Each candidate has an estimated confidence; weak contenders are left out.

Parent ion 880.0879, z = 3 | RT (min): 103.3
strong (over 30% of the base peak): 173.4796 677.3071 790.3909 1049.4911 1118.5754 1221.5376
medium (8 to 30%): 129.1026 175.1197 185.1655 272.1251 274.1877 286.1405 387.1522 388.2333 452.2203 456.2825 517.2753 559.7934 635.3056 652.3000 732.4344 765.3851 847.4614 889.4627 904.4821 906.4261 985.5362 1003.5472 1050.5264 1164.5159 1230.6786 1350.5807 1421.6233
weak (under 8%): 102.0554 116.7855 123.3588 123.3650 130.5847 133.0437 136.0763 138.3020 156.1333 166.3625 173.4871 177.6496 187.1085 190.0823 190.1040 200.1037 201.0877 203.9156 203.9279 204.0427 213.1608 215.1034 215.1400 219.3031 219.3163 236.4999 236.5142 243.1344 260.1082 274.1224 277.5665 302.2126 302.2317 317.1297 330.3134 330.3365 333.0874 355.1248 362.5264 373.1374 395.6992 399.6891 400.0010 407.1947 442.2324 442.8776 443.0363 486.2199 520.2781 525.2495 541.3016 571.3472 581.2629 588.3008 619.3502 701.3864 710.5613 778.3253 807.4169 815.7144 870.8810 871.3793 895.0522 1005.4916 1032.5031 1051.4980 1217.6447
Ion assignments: y(1) at 175.1197, y(2) at 274.1877, y(3) at 388.2333, y(4) at 517.2753, y(5) at 677.3071, y(6) at 790.3909, y(6) 2+ at 395.6992, y(7) at 889.4627, y(8) at 1049.4911, y(8) 2+ at 525.2495, y(9) at 1164.5159, y(10) at 1221.5376, y(11) at 1350.5807, y(12) at 1421.6233, b(2) at 213.1608, b(4) at 456.2825, b(5) at 619.3502, b(6) at 732.4344, b(7) at 847.4614, b(8) at 904.4821, b(9) at 1003.5472, b(10) at 1118.5754, b(10) 2+ at 559.7934, b(11) at 1217.6447, b(9)-H2O at 985.5362, a(2) at 185.1655, VD-CO internal at 187.1085, AE internal at 201.0877, VD internal at 215.1034, C[Carbamidomethyl]V internal at 260.1082, DGV internal at 272.1251, LC[Carbamidomethyl] internal at 274.1224, IDG internal at 286.1405, GDC[Carbamidomethyl] internal at 333.0874, AEGD internal at 373.1374, DGVD internal at 387.1522, KDY internal at 407.1947, KDYI internal at 520.2781, Imm-E at 102.0554, Imm-C(cam) at 133.0437, Imm-Y at 136.0763
Candidate peptides:
1. LVKDYIDGVDVAEGDC[Carbamidomethyl]VLC[Carbamidomethyl]ENVR, 99%
Modifications: carbamidomethylation on C16 and carbamidomethylation on C19 | Precursor error: +0.2 ppm | Intensity explained: 64% | Bond coverage: 20 of 22 | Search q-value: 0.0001 | From protein: Phosphoglycerate kinase (pgk, P62412) | Position in protein: 91-113 | Organism: Nitratidesulfovibrio vulgaris | Neutral mass: 2637.242 Da

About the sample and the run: The specimen is from Nitratidesulfovibrio vulgaris str. Hildenborough. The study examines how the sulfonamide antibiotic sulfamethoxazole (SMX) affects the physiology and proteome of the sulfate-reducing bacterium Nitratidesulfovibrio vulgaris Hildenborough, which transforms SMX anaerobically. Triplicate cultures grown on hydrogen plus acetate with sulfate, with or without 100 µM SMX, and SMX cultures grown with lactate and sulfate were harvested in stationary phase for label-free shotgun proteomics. Recorded for this sample: strain: Hildenborough DSM 644; material: whole cell pellet; treatment: no sulfamethoxazole; dose: 0 µM; medium: hydrogen, acetate, sulfate; time: day 31, late stationary phase; extract: tryptic digest of crude extract. Enzyme: trypsin. Measured on Orbitrap Fusion (HCD).